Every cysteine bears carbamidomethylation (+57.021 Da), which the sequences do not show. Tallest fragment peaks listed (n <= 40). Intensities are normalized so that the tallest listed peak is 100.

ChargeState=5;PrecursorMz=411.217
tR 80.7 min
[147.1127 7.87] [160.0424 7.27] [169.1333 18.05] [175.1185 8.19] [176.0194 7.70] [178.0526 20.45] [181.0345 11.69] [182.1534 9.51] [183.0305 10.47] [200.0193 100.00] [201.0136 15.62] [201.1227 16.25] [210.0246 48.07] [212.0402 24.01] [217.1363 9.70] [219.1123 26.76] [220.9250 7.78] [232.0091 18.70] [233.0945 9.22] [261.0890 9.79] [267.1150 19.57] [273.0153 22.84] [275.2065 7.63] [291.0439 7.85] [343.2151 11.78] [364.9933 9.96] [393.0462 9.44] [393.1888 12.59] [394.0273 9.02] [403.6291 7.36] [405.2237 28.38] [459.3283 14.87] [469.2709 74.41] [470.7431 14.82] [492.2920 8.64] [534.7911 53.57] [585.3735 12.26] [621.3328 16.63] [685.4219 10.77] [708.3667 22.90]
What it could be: {"LMEVCKEKDFSPEALKK": "90%"}
Molecular formula: C90H150N22O28S2
What each peak is:
ion	m/z
y1	147.1127
a2	217.1363
y2	275.2065
y6 2+	343.2151
y4	459.3283
y6	685.4219

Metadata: The study covers Homo sapiens and Mus musculus. Protein digestion was performed with trypsin. Tandem mass spectra were obtained on Q Exactive.